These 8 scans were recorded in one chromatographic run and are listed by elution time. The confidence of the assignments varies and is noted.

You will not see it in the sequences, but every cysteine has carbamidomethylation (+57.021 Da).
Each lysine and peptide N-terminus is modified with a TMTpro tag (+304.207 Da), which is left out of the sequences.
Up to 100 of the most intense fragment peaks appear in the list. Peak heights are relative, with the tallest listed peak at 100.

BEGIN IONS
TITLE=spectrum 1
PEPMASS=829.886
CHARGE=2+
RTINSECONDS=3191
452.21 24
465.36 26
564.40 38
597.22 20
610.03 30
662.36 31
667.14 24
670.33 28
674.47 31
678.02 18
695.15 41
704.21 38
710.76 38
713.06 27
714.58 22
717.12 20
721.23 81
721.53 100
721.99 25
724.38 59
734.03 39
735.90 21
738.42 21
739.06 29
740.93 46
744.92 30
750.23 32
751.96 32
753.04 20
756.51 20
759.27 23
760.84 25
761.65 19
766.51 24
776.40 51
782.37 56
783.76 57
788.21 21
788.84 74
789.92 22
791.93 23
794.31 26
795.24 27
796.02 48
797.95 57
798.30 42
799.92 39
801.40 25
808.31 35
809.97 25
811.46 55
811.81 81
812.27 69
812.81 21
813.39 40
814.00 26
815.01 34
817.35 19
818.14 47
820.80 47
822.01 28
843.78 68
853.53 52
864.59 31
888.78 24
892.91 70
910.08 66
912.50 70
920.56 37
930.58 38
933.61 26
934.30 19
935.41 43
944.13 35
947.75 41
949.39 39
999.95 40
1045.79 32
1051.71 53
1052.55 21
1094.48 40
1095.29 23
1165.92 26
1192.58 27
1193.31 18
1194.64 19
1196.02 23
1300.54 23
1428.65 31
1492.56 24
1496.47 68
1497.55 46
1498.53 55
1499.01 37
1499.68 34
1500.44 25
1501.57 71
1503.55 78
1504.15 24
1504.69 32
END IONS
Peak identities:
- y6, 738.42
- y8 +PV, 934.30
- y9 +C, 1094.48
- y10 +V, 1193.31
- y10(2+), 597.22
- b1 +C, 465.36
- b2 +V, 564.40
- b3 +C, 724.38
- b5 +PV, 920.56
- b8 +SNA, 1192.58
- p-H2O(2+), 820.80
- y9 iso1, 1095.29
Possible identities:
* CVCPVSNAMCR via the M+1 peak: 0.50
Precursor neutral mass: 1657.757 Da (M+1 peak)

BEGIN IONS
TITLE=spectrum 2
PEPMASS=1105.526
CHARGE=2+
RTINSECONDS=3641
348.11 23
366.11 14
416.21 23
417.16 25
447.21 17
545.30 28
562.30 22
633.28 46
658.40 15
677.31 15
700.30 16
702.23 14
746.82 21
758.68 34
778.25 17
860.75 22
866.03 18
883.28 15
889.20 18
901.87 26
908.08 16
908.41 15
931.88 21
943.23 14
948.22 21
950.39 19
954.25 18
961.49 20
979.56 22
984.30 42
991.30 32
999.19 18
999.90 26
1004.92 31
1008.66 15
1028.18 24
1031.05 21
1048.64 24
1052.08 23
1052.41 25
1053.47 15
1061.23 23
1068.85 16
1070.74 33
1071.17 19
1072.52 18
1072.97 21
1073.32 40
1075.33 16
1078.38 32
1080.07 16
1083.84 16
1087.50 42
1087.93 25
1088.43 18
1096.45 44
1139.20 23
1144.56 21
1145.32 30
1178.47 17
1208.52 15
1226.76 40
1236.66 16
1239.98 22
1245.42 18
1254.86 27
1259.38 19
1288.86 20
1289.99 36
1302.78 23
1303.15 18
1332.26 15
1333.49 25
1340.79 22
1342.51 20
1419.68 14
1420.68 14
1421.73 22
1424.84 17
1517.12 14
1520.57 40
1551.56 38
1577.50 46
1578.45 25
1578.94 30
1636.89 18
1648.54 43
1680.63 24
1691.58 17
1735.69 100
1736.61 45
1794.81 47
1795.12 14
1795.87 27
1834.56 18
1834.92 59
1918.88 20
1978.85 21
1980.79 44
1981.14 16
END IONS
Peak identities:
- y4, 416.21
- y6 +FN, 677.31
- y9 +GSY, 984.30
- y10 +C, 1144.56
- y11 +T, 1245.42
- y12 +S, 1332.26
- y13 +S, 1419.68
- y14 +T, 1520.57
- y15 +G, 1577.50
- y16 +A, 1648.54
- y17 +S, 1735.69
- y18 +V, 1834.92
- b3 +AVS, 562.30
- b4 +A, 633.28
- b10, 1226.76
- b14, 1680.63
- b15 +N, 1794.81
- b9-H2O, 1048.64
- b10-H2O, 1208.52
- a1, 348.11
- a2, 447.21
- p-H2O(2+), 1096.45
- y13 iso1, 1420.68
- y15 iso1, 1578.45
- y17 iso1, 1736.61
Possible identities:
* AVSAGTSSTCGSYFNPGSR: 0.99
Share of listed intensity explained: 33%
Precursor neutral mass: 2209.037 Da

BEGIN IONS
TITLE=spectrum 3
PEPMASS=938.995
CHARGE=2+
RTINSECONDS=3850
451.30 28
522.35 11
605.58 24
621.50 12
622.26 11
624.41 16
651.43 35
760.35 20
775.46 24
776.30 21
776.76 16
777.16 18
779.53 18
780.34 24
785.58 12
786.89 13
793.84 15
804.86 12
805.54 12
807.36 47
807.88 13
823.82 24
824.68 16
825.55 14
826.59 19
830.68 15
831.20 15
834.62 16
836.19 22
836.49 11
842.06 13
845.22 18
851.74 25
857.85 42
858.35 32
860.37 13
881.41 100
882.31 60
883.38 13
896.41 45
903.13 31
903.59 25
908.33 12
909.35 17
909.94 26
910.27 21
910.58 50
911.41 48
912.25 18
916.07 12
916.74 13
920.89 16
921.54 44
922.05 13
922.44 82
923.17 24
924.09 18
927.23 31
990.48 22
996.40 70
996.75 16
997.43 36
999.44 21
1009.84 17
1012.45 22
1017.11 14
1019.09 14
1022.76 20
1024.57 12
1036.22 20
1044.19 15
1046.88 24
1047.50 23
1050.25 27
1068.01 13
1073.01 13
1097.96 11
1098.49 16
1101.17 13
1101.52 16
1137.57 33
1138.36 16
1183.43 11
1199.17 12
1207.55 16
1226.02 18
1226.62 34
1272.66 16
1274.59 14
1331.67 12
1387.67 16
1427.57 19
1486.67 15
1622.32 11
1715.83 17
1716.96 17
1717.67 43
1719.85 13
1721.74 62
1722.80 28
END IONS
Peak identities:
- y1 +K, 451.30
- y2 +A, 522.35
- y3 +E, 651.43
- y4 +E, 780.34
- y5 +T, 881.41
- y8 +FED, 1272.66
- b8, 1226.62
- y6 or b6, 996.40
- y5 iso1, 882.31
Possible identities:
* SVNFEDTEEAK: 0.60
Precursor neutral mass: 1875.975 Da

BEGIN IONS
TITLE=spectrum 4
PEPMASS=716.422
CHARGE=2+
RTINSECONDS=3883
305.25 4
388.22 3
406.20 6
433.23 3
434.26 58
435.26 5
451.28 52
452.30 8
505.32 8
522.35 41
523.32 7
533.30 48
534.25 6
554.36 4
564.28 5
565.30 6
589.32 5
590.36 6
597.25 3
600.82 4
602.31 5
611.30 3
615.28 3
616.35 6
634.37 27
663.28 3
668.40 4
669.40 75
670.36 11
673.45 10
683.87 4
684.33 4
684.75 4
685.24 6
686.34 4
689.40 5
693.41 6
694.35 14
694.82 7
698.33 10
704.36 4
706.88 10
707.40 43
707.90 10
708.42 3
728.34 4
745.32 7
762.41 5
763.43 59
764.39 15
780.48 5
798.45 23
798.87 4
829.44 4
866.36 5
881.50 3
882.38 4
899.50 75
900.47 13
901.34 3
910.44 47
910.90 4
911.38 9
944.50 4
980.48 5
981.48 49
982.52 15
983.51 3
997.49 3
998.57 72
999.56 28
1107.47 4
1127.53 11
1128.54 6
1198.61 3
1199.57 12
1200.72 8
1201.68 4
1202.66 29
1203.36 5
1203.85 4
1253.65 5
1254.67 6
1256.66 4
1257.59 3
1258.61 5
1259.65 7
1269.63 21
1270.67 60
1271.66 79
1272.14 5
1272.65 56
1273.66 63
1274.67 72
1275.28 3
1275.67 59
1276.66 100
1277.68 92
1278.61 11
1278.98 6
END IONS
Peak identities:
- y1 +K, 451.28
- y2 +A, 522.35
- y3 +F, 669.40
- y4 +E, 798.45
- y5 +T, 899.50
- y6 +V, 998.57
- b1 +E, 434.26
- b2 +V, 533.30
- b3 +T, 634.37
- b4 +E, 763.43
- b5 +F, 910.44
- b6 +A, 981.48
- y4-H2O, 780.48
- y5-H2O, 881.50
- y6-H2O, 980.48
- b3-H2O, 616.35
- b4-H2O, 745.32
- a1, 406.20
- a2 or y2-NH3, 505.32
- p-H2O(2+), 707.40
- b1 iso1, 435.26
- y1 iso1, 452.30
- y2 iso1, 523.32
- b2 iso1, 534.25
- y3 iso1, 670.36
- b4 iso1, 764.39
- y5 iso1, 900.47
- b6 iso1, 982.52
- y6 iso1, 999.56
Possible identities:
* EVTEFAK: 0.99
Share of listed intensity explained: 46%
Precursor neutral mass: 1430.829 Da

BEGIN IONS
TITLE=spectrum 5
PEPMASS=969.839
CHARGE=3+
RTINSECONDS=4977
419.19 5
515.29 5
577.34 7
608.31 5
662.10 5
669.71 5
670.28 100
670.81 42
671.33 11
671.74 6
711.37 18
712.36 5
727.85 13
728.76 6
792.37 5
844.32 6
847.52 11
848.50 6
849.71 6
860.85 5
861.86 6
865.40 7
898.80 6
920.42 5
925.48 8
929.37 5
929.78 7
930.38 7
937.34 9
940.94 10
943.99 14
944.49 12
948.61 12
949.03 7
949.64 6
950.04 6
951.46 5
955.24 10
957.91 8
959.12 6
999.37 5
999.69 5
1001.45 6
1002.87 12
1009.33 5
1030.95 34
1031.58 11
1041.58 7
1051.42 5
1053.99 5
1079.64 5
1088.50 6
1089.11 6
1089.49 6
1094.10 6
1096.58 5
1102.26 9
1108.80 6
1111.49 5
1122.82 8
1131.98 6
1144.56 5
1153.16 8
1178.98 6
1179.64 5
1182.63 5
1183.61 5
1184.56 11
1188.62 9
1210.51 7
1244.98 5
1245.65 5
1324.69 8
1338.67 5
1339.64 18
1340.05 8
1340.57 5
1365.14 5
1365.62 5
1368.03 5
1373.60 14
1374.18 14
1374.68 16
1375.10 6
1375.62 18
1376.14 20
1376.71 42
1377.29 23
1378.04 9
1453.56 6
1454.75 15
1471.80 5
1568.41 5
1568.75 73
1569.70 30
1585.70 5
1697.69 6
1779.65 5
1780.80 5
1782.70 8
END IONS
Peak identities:
- y5, 608.31
- y7(2+) +KI, 577.34
- y9 +GE, 1339.64
- y9(2+), 670.28
- y10 +N[Deamidated], 1454.75
- y11(2+) +E, 792.37
- y15(2+), 1030.95
- y16(2+) +D, 1088.50
- y18(2+) +TV, 1188.62
- b1 +N, 419.19
- b5, 847.52
- b6 +T, 948.61
- b9 +YVN, 1324.69
- b11 +EN[Deamidated], 1568.75
- b14(2+) +GEK, 1094.10
- b2-NH3, 515.29
- a8, 1182.63
- y10(2+) or b10(2+), 727.85
- b5 iso1, 848.50
- b11 iso1, 1569.70
Possible identities:
* NLTVDTYVNEN[Deamidated]GEKITNMSR: 0.99
Share of listed intensity explained: 36%
Precursor neutral mass: 2906.495 Da

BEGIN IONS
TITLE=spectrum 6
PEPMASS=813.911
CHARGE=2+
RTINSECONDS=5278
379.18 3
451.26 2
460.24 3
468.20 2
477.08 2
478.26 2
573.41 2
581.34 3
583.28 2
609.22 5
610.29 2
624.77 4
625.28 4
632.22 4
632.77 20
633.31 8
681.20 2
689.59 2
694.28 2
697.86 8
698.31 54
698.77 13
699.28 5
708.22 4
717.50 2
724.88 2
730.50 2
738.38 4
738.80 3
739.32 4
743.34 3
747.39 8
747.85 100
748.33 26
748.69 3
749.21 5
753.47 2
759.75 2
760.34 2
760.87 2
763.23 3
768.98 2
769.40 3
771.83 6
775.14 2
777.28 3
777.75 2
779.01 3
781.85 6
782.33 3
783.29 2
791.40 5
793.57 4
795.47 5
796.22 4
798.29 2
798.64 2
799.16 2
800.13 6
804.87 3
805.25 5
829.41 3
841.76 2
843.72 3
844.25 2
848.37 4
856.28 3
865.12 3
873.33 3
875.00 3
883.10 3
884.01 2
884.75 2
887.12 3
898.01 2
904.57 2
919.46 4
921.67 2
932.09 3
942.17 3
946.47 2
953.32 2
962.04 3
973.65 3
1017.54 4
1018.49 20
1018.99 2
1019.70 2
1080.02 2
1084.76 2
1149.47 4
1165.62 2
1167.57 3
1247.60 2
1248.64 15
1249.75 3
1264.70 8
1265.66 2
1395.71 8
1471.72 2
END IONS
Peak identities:
- y3 +M[Oxidation]VN, 379.18
- y4 +V, 478.26
- y5 +M, 609.22
- y6 +V, 708.22
- b5, 848.37
- b6 +A, 919.46
- b7 +V, 1018.49
- b8 +M, 1149.47
- b9 +V, 1248.64
- b10 +M[Oxidation], 1395.71
- y5 iso1, 610.29
- b9 iso1, 1249.75
Possible identities:
* NLDSNAVMVM[Oxidation]VN: 0.50
* NLDSNAVM[Oxidation]VMVN: 0.30
Precursor neutral mass: 1625.807 Da

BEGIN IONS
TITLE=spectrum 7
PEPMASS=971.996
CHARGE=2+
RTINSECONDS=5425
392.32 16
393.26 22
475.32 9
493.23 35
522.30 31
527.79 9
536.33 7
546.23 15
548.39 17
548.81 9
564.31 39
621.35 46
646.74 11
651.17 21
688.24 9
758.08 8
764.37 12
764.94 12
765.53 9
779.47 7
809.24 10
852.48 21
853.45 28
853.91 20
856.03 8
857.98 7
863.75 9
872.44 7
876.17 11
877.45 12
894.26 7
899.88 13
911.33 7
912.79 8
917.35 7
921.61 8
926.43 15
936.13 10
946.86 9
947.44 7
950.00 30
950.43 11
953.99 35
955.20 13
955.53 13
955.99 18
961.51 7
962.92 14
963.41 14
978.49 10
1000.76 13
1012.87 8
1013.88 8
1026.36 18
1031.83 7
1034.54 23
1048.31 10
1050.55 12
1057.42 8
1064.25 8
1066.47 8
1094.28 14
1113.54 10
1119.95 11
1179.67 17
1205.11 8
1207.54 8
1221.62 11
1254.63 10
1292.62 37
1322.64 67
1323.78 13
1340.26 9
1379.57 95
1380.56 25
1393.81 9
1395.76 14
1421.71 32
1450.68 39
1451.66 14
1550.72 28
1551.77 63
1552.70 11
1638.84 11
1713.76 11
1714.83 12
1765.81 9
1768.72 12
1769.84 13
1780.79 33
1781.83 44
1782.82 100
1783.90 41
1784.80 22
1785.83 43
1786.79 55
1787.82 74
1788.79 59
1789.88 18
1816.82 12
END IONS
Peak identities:
- y3 +AFR, 393.26
- y4 +E, 522.30
- y5 +E, 651.17
- y6 +L, 764.37
- y7 +L, 877.45
- y8 +T, 978.49
- y11 +PSC, 1322.64
- y12 +G, 1379.57
- y13 +A, 1450.68
- y14 +T, 1551.77
- b1 +S, 392.32
- b2 +T, 493.23
- b3 +A, 564.31
- b4 +G, 621.35
- b8, 1066.47
- b9 +L, 1179.67
- b10 +L, 1292.62
- b11 +E, 1421.71
- b12 +E, 1550.72
- b14 +AF, 1768.72
- y8-NH3, 961.51
- y10-H2O, 1207.54
- b2-H2O, 475.32
- b3-H2O, 546.23
- b7-H2O, 947.44
- a3, 536.33
- p-H2O(2+), 962.92
- y11 iso1, 1323.78
- y12 iso1, 1380.56
- y13 iso1, 1451.66
- y14 iso1, 1552.70
- b14 iso1, 1769.84
Possible identities:
* STAGPSCTLLEEAFR: 0.99
Share of listed intensity explained: 40%
Precursor neutral mass: 1941.977 Da

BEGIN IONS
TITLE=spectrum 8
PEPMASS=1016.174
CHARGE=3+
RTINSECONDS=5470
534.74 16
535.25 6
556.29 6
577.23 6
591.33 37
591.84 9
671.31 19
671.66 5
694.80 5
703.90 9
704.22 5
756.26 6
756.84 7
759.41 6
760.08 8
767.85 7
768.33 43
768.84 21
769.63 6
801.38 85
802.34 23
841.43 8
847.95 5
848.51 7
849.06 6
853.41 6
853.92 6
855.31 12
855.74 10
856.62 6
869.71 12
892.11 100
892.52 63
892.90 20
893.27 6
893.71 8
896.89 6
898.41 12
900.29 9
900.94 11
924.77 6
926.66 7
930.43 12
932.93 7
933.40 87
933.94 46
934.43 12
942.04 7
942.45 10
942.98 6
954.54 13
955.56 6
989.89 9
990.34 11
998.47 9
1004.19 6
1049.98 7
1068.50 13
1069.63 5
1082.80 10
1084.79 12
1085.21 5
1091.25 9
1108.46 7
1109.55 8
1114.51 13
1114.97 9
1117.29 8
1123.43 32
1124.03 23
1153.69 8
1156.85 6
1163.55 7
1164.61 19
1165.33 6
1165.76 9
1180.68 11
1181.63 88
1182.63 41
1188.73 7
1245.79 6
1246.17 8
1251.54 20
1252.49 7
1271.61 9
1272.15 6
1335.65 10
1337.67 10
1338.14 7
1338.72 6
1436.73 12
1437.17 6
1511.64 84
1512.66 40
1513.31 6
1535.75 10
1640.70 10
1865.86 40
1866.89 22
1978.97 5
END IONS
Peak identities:
- y7, 801.38
- y8 +E, 930.43
- y11 +SFS, 1251.54
- y13 +PY, 1511.64
- y13(2+), 756.84
- y14 +E, 1640.70
- y16 +PQ, 1865.86
- y16(2+), 933.40
- y17 +L, 1978.97
- y17(2+), 990.34
- y21(2+), 1188.73
- y22(2+) +N[Deamidated], 1246.17
- b2 +NH, 556.29
- b3 +N[Deamidated], 671.31
- b5 +GL, 841.43
- b6 +L, 954.54
- b7 +N, 1068.50
- b7(2+), 534.74
- b8 +L, 1181.63
- b8(2+), 591.33
- b10(2+) +PQ, 703.90
- b11 +E, 1535.75
- b11(2+), 768.33
- b13(2+) +PY, 898.41
- b14(2+) +S, 942.45
- b17(2+) +FSE, 1123.43
- b20(2+) +PAQ, 1271.61
- b21(2+) +Q, 1335.65
- b23(2+) +AM, 1436.73
- b16-H2O(2+), 1049.98
- b17-H2O(2+), 1114.51
- y10 or b8-NH3, 1164.61
- y7 iso1, 802.34
- b6 iso1, 955.56
- b7 iso1, 1069.63
- b8 iso1, 1182.63
- y11 iso1, 1252.49
- y13 iso1, 1512.66
- y16 iso1, 1866.89
Possible identities:
* NHN[Deamidated]GLLNLPQEPYSFSEPAQQAMR: 0.95
Share of listed intensity explained: 57%
Precursor neutral mass: 3045.500 Da

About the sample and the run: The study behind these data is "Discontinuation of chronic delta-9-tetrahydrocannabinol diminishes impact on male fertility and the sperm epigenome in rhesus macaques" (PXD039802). The sample is from Macaca mulatta. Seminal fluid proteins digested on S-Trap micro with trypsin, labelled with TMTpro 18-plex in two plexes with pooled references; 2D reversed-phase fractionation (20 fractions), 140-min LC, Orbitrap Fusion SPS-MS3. Sample details: run type: fraction series; material: seminal fluid; mixed conditions: pre-THC, moderate THC, heavy THC and post-discontinuation samples plus pooled reference. For digestion, trypsin was used. Instrument | Orbitrap Fusion. Fragment m/z values are accurate only to about 0.5.